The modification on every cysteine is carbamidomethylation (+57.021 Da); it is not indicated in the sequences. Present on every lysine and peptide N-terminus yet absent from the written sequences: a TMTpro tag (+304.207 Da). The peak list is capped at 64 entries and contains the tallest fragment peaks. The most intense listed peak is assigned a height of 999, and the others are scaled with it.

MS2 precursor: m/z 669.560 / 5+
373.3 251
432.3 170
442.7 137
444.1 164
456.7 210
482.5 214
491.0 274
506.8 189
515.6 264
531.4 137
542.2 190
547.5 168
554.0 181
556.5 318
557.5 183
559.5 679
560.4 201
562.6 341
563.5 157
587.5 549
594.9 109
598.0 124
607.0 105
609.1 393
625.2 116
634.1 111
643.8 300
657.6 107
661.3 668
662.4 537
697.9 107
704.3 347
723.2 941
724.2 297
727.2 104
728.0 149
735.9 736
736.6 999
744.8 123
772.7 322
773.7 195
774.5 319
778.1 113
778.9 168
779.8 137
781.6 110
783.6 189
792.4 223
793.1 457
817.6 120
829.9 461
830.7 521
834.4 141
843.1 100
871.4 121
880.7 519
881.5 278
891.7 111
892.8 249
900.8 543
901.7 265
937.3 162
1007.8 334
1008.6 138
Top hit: LQVEHTVTEEITDVDLVHAQIHVAEGR isolated at M+1 (confidence 85%); something unlisted (confidence 15%)
Mods: only the fixed ones; Chemical formula: C139[13C]7H237N39[15N]2O48; Calculated mass: 3341.7540 Da; Intensity explained: 38%; Species: Homo sapiens; Precursor neutral mass: 3342.764 Da (M+1 peak); Residues whose order the peaks leave open: L1-E4, H5-T6, L16-V17, H18-Q20, I21-H22, A24-R27
Fragment annotation: 432.3 is y4, 506.8 is b6^2+, 531.4 is y5, 556.5 is b7^2+, 559.5 is y10^2+, 587.5 is y16^3+, 607.0 is b8^2+, 723.2 is y13^2+, 735.9 is b10^2+, 772.7 is y14^2+, 774.5 is b4, 781.6 is y7, 829.9 is y15^2+, 843.1 is b12^2+, 880.7 is y16^2+, 900.8 is b13^2+, 937.3 is y17^2+, 1007.8 is b15^2+

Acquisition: The sample was sourced from Homo sapiens. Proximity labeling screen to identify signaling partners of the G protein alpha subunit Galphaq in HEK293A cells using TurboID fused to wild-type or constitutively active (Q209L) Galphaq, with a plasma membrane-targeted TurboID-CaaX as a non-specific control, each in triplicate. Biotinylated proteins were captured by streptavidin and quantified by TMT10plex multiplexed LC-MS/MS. Recorded for this sample: strain: HEK293A; material: cells; extract: streptavidin pulldown of biotinylated proteins; multiplexed conditions: Galphaq(Q209L)-TurboID, Galphaq(wild type)-TurboID, TurboID-CaaX control. Protein digestion was performed with trypsin. Spectra were acquired by CID fragmentation; the instrument was Orbitrap Fusion. Expect fragment mass errors of up to 0.5 m/z.